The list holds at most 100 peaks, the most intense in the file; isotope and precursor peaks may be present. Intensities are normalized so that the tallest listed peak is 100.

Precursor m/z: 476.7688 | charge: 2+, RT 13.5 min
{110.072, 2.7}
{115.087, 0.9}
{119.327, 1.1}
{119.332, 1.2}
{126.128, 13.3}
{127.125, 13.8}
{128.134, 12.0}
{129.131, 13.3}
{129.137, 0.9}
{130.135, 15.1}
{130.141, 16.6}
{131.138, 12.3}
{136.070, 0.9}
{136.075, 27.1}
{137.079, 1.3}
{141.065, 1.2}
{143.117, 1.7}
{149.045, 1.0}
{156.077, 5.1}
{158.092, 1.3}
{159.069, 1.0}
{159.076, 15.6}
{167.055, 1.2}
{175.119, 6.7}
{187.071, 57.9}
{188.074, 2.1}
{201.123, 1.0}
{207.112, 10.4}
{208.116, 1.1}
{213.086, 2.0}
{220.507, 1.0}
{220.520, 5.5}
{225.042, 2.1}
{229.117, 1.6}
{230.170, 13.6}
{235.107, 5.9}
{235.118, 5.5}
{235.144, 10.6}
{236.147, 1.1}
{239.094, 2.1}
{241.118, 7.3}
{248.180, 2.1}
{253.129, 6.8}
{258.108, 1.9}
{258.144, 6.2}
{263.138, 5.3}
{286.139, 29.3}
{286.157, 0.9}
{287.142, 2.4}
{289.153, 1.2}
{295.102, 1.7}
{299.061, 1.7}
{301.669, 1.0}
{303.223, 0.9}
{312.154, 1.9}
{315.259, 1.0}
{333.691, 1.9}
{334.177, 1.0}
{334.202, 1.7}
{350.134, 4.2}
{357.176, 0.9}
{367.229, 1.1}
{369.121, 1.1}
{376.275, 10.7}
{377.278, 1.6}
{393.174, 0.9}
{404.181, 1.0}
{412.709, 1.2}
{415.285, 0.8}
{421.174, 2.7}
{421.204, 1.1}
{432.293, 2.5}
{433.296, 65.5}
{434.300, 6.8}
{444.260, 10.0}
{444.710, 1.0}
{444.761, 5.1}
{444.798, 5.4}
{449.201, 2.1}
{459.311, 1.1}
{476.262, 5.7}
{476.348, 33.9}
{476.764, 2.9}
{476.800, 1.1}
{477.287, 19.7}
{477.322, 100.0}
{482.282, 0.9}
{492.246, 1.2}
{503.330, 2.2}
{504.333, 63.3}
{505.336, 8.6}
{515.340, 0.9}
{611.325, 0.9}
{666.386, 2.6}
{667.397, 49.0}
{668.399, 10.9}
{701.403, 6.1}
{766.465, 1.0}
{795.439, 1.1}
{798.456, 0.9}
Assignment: DAVYAGK(tmt)
Estimated confidence: 0.95
Runners-up: none
Modified residues: a TMT 6/10/11-plex tag on K7
Calculated monoisotopic mass: 951.5228 Da
Bonds covered: 5 of 6
Protein: Protease (DQK91_14170, A0A6P1ZHW7)
Position in protein: 44-50
Taxon: Oceanidesulfovibrio marinus
Stretches of unproven order: D1-A2
Matched peaks:
126.128  tag reporter
127.125  tag reporter
128.134  tag reporter
129.131  tag reporter
129.137  tag reporter
130.135  tag reporter
130.141  tag reporter
131.138  tag reporter
136.075  imm Y
137.079  imm Y isotope
159.076  a2
187.071  b2
188.074  b2 isotope
207.112  internal-YA-CO
208.116  internal-YA-CO isotope
230.170  whole tag
235.107  internal-YA
235.144  internal-VY-CO
236.147  internal-VY-CO isotope
258.144  a3
263.138  internal-VY
286.139  b3
287.142  b3 isotope
334.177  internal-AVY
334.202  y4++
376.275  y1
377.278  y1 isotope
415.285  y2-H2O
421.204  a4
433.296  y2
434.300  y2 isotope
449.201  b4
476.764  p++
504.333  y3
505.336  y3 isotope
667.397  y4
668.399  y4 isotope
766.465  y5

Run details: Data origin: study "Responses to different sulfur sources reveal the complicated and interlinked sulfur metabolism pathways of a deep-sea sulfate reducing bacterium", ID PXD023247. Biological source: Oceanidesulfovibrio marinus. Conditions of this sample: run type: fraction series; strain: CS1; material: cells. Peptides were generated by digestion with trypsin. Spectra were acquired by HCD fragmentation; the instrument was Q Exactive Plus.